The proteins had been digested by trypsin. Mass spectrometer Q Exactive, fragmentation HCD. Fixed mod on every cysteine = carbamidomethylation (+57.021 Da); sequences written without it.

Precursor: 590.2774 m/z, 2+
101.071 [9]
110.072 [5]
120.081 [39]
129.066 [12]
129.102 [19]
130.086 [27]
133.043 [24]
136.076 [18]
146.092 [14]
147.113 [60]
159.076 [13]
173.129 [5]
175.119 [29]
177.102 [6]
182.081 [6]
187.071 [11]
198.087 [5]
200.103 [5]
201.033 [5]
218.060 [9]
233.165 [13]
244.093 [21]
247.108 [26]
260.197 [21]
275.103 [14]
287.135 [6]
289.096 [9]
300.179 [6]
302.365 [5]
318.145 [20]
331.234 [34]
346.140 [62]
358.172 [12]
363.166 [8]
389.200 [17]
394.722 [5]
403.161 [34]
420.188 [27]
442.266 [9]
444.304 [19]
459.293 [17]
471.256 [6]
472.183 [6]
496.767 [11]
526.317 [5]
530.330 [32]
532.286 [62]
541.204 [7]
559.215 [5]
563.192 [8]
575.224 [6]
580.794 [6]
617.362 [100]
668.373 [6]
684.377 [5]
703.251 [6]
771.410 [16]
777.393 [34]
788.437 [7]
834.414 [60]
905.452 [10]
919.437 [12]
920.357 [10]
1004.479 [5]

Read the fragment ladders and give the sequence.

Precursor record: m/z 590.2774 | charge 2+ | neutral mass 1178.540 Da.

y-ion series, C-terminus onward, starting at 19.018 (water plus a proton):
y1 147.113: +128.095 = K
y2 260.197: +113.084 = L/I
y3 331.234: +71.037 = A
y4 459.293: +128.059 = Q
y5 530.330: +71.037 = A
y6 617.362: +87.032 = S
y7 777.393: +160.031 = C(+57.02)
y8 834.414: +57.021 = G
y9 905.452: +71.038 = A
Intact peptide (MH+) less the final y ion: 274.10 = an open gap

b series (read from the N-terminus; start 1.007, a proton):
b 275.103: +274.096 = an open gap
b 346.140: +71.037 = A
b 403.161: +57.021 = G
b 563.192: +160.031 = C(+57.02)
b 920.357: +357.165 = an open gap
Whole peptide (MH+, less water) minus the last b ion: 241.18 = a gap that may be K + L/I (this step gives no order)

What the steps support is <gap 274.096>AGCSAQALK; they leave the rest open. Each L may be isoleucine.

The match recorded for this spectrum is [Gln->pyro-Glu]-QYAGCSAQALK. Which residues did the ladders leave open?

- [Gln->pyro-Glu]-QY: calculated 274.095, observed 274.096
Whole peptide: calculated 1178.539 Da, measured 1178.540.

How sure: very strong, 99%
Explained peaks: imm Q = 101.071 | internal-AG = 129.066 | y(1)-H2O = 129.102 | y(1)-NH3 = 130.086 | imm C(cam) = 133.043 | imm Y = 136.076 | y(1) = 147.113 | internal-SA = 159.076 | internal-AQ = 200.103 | internal-GC = 218.060 | a(2) = 247.108 | y(2) = 260.197 | b(2) = 275.103 | internal-SAQ = 287.135 | internal-AGC = 289.096 | y(6)-H2O(2+) = 300.179 | a(3) = 318.145 | y(3) = 331.234 | b(3) = 346.140 | internal-SAQA = 358.172 | y(7)(2+) = 389.200 | b(4) = 403.161 | y(4)-NH3 = 442.266 | y(4) = 459.293 | y(5) = 530.330 | b(5) = 563.192 | y(6) = 617.362 | b(7)-H2O = 703.251 | y(7) = 777.393 | y(8) = 834.414 | y(9) = 905.452 | b(9) = 920.357
Probably co-isolated: DAGFSAADLRR/2 at m/z 589.80, with y(1) = 175.119 | b(2) = 187.071 | b(3) = 244.093 | y(3) = 444.304 | y(7) = 788.437 | b(10) = 1004.479